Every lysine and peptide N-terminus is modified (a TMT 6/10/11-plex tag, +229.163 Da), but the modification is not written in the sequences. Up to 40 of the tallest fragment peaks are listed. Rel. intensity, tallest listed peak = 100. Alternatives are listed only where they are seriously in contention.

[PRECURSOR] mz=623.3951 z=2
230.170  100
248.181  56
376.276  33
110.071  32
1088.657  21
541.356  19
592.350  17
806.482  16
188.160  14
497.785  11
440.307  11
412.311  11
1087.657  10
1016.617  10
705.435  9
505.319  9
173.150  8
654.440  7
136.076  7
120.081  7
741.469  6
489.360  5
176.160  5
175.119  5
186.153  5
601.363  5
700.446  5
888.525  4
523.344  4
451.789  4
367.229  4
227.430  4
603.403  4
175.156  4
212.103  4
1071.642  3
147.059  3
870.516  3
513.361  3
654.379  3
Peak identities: y(1) (376.276) | y(2) (505.319) | y(3) (592.350) | y(4) (705.435) | y(5) (806.482) | b(2) (440.307) | b(3) (541.356) | b(4) (654.440) | b(5) (741.469) | b(6) (870.516) | b(3)-H2O (523.344) | a(2) (412.311) | a(3) (513.361) | cleaved tag (230.170)
Best candidate: PLTLSEK, probability 75%; or none of these, probability 25%
Precursor neutral mass: 1244.776 Da

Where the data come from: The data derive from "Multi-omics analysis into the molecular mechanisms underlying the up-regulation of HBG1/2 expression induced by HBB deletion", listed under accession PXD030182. Organism of origin: Homo sapiens. The study asks how homozygous knockout of HBB in the human erythroid progenitor cell line HUDEP2 leads to up-regulation of HBG1/2 (fetal globin). Wild-type and HBB-knockout cells (three biological replicates each) were compared by ATAC-seq, RNA-seq, TMT-labelled proteomics and TiO2-enriched phosphoproteomics. Sample conditions: strain: HUDEP2; material: cells; mixed conditions: wild type and HBB knockout. The digest was prepared with trypsin. Recorded with HCD fragmentation (instrument: LTQ Orbitrap).